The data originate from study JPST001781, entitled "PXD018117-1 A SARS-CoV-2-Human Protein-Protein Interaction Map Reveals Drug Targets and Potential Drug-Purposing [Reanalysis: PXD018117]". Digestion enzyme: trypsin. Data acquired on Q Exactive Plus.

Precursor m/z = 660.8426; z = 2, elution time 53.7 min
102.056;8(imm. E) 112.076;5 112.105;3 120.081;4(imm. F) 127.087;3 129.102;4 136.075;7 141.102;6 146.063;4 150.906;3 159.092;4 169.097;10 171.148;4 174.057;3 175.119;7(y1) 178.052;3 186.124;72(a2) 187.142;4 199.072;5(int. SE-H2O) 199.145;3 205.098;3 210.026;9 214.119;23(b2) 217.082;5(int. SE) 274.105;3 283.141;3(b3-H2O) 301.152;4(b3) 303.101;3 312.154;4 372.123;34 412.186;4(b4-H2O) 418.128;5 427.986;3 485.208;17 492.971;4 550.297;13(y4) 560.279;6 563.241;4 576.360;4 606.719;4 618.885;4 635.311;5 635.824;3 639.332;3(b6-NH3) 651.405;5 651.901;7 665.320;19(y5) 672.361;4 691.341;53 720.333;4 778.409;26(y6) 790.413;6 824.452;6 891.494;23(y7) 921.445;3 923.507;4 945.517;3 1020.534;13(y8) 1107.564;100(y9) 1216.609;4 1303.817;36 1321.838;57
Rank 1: NVSELLDVFER, high, 99%
Modifications: none; Theoretical neutral mass: 1319.6721 Da; Matched intensity: 47%; Bonds covered: 7 of 10; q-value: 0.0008; Neutral mass: 1319.671 Da